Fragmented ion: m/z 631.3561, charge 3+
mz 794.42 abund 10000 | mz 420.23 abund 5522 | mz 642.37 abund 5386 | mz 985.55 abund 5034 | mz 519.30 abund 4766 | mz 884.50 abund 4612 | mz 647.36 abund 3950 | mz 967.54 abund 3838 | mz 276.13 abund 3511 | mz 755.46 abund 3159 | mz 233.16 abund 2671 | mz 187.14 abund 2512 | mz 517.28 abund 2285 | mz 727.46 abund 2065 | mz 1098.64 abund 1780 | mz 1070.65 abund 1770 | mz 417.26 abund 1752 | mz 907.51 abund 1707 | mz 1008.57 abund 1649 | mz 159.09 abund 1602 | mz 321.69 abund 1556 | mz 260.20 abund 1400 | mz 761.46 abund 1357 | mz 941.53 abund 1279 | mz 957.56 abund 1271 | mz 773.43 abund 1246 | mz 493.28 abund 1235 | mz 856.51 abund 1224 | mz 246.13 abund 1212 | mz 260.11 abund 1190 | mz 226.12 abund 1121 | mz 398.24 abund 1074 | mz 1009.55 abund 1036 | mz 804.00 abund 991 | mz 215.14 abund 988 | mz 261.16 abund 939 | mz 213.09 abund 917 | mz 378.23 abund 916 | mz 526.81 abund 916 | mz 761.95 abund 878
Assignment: FLRPQLETIFQVC[Carbamidomethyl]IK
Confidence: 99%
Error: +4.0 ppm
Intensity explained: 82%
Backbone bonds with an ion: 11 of 14
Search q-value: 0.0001
Organism: Bombyx mori
Residues whose order the peaks leave open: F1-L2, P4-Q5, I14-K15
Fragment ions:
187.14,int(TI-CO)
215.14,int(TI)
226.12,int(PQ)
233.16,a2
260.11,int(VC[Carbamidomethyl])
260.20,y2
261.16,b2
276.13,int(FQ)
321.69,b5^2
378.23,b6^2
417.26,b3
420.23,y3
493.28,b8^2
519.30,y4
642.37,b5
647.36,y5
727.46,a6
755.46,b6
794.42,y6
856.51,a7
884.50,b7
907.51,y7
957.56,a8
967.54,b8-H2O
985.55,b8
1008.57,y8
1098.64,b9

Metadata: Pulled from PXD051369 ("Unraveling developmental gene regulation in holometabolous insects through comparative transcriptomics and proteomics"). The sample comes from Bombyx mori. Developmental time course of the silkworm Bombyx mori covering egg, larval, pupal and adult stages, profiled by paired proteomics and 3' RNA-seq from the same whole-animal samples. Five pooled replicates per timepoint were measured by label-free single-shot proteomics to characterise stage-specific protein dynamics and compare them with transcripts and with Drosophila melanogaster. Recorded for this sample: material: whole animal; time: egg, freshly laid (white); stage: egg. The proteins underwent trypsin digestion. Instrument: Orbitrap Exploris 480; fragmentation: HCD.